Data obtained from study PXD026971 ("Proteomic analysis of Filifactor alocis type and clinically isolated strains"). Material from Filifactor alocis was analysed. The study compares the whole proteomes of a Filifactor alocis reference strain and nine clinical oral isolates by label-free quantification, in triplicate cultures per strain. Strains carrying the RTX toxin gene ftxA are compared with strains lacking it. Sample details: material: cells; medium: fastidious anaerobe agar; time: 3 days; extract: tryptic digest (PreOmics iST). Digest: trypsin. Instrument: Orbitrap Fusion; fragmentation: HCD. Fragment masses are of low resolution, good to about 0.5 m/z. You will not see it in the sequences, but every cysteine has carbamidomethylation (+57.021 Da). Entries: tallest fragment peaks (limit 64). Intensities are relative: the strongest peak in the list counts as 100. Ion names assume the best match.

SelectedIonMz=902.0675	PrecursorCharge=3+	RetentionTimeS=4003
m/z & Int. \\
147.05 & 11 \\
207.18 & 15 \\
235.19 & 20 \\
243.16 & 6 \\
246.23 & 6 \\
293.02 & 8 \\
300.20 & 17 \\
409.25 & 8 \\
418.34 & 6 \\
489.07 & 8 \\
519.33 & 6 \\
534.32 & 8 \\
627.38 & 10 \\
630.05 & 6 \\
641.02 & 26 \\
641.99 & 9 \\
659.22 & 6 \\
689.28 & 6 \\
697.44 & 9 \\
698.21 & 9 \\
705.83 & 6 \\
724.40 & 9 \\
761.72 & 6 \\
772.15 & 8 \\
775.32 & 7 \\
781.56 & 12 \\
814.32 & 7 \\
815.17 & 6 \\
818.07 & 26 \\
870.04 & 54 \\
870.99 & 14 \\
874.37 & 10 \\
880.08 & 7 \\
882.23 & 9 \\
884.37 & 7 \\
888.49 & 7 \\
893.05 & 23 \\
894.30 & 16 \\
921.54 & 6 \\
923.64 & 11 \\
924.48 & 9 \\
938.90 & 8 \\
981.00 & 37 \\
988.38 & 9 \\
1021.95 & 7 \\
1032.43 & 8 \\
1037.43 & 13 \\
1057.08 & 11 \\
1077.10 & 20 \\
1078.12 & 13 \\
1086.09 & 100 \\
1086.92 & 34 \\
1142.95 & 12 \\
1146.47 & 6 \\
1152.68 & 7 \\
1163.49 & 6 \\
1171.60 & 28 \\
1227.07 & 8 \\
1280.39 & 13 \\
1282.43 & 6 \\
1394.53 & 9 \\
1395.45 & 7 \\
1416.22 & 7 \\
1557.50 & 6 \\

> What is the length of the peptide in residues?
Number of residues: 24.

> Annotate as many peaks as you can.
147.05 -> y1 +K; 409.25 -> y3 +MM; 814.32 -> y6 +FEE; 923.64 -> y16(2+); 981.00 -> y17(2+) +N; 1037.43 -> y18(2+) +I; 1086.09 -> y19(2+) +P; 724.40 -> y19(3+); 1142.95 -> y20(2+) +N; 1171.60 -> y21(2+) +G; 781.56 -> y21(3+); 235.19 -> b2 +AY; 534.32 -> b5 +QGN; 1077.10 -> y19-18(2+); 207.18 -> a2

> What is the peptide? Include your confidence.
AYQGNPINADGSTETKQDFEEMMK
Confidence in the match: almost certain

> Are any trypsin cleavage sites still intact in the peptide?
Cleavage was missed after K16, for a total of 1.

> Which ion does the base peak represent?
The identity of the m/z 1086.09 peak is y19(2+): the last 19 residues (PINADGSTETKQDFEEMMK), charge 2+.

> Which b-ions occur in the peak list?
b2 and b5.

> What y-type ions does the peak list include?
y1, y3, y6, y16, y17, y18, y19, y20 and y21.